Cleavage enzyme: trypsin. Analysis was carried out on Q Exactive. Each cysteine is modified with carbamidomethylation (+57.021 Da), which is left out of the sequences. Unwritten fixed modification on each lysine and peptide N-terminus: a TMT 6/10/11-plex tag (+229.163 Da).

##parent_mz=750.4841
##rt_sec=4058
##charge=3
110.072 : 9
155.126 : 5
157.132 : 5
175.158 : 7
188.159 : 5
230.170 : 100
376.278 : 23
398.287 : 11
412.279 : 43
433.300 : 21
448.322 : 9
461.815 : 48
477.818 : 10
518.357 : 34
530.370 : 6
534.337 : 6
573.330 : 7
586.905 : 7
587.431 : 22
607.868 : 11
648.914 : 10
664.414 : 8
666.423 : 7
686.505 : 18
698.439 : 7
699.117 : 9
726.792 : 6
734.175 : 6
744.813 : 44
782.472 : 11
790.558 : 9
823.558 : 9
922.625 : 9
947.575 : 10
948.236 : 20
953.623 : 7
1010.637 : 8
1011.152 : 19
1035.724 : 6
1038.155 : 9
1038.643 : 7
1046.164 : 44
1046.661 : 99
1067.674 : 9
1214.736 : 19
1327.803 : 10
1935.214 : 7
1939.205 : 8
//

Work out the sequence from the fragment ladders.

Precursor m/z = 750.4841, charge = 3+, neutral mass = 2248.430 Da.

The y ions, taken from the C-terminus, build up from water plus a proton (19.018):
y1 376.278: +357.260 = K(+229.16)
y2 433.300: +57.022 = G
y3 790.558: +357.258 = K(+229.16)
y4 953.623: +163.065 = Y
y5 1067.674: +114.051 = N
y6 1214.736: +147.062 = F
y7 1327.803: +113.067 = L/I
Delta (MH+ - last y): 921.63 = a gap (residues unknown)

b ladder, read from the N-terminal end, beginning with a proton (1.007):
b1 587.431: +586.424 = K(+229.16) with the terminal +229.16
b2 686.505: +99.074 = V
b3 823.558: +137.053 = H
b4 922.625: +99.067 = V
b5 1035.724: +113.099 = L/I

It matches KVHVIFNYKGK, which is 2248.423 Da by calculation. The mass differences alone cannot distinguish L from I.

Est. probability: 0.99
Fragment ions:
m/z 230.170: tag ion
m/z 461.815: b_4^2
m/z 744.813: prec-NH3^3
m/z 412.279: b_3^2
m/z 518.357: b_5^2
m/z 376.278: y_1
m/z 587.431: b_1
m/z 433.300: y_2
m/z 1214.736: y_6
m/z 686.505: b_2
m/z 782.472: y_9^2
m/z 607.868: y_6^2
m/z 648.914: b_7^2
m/z 1327.803: y_7
m/z 1067.674: y_5
m/z 790.558: y_3
m/z 823.558: b_3
m/z 110.072: imm H
m/z 922.625: b_4
m/z 664.414: y_7^2
m/z 953.623: y_4
m/z 1035.724: b_5
m/z 534.337: y_5^2